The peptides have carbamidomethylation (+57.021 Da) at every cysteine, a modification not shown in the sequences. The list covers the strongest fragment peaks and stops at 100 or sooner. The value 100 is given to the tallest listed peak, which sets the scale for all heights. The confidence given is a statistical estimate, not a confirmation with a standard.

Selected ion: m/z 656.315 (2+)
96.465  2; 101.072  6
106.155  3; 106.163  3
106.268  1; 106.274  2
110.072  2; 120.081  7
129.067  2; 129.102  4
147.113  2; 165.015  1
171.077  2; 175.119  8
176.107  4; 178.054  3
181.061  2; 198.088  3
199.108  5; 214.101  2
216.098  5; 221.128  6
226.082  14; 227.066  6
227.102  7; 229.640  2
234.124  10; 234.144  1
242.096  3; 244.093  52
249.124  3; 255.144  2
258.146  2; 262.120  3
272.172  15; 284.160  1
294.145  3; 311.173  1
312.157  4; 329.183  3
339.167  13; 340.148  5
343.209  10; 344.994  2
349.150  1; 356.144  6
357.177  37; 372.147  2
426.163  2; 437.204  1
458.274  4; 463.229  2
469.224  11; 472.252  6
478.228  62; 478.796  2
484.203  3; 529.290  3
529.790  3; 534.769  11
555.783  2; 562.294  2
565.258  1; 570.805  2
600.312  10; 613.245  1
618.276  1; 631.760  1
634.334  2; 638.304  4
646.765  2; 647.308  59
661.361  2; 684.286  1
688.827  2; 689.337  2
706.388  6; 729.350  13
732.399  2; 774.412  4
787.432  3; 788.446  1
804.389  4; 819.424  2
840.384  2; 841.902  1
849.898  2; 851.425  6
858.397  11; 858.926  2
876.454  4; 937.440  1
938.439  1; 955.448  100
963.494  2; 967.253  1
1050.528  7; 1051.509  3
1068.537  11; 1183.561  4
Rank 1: QDLPEEQEAPR
Match probability: 0.99
Modifications: none | Calculated monoisotopic mass: 1310.6103 Da | Matched intensity: 75% | Bond coverage: 10 of 10 | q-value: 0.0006 | Protein match: Hsp-110 protein (WBGene00101644, A0A2A6CD08) | Precursor neutral mass: 1310.615 Da | Stretches of unproven order: none
Fragment ions: 101.072 (a1), 175.119 (y1), 199.108 (int. PE-CO), 216.098 (a2), 226.082 (b2-H2O), 227.066 (b2-NH3), 227.102 (int. PE), 244.093 (b2), 255.144 (y2-NH3), 272.172 (y2), 329.183 (a3), 339.167 (b3-H2O), 340.148 (b3-NH3), 343.209 (y3), 356.144 (int. PEE), 357.177 (b3), 437.204 (b4-NH3), 469.224 (y8-H2O²⁺), 472.252 (y4), 478.228 (y8²⁺), 484.203 (int. PEEQ), 534.769 (y9²⁺), 565.258 (b5-H2O), 600.312 (y5), 613.245 (int. PEEQE), 647.308 (prec-H2O²⁺), 684.286 (int. PEEQEA), 729.350 (y6), 858.397 (y7), 937.440 (y8-H2O), 938.439 (y8-H2O+i), 955.448 (y8), 1050.528 (y9-H2O), 1051.509 (y9-NH3), 1068.537 (y9), 1183.561 (y10)

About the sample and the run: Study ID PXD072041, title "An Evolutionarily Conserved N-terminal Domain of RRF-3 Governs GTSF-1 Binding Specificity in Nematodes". Species listed for the study: Caenorhabditis briggsae and Pristionchus pacificus. Conditions of this sample: material: whole animals (gravid adults); genotype: wild type; treatment: IgG control (rabbit IgG); time: adult; extract: immunoprecipitation. Protease: trypsin. The spectra come from Q Exactive Plus, and fragmentation was by HCD.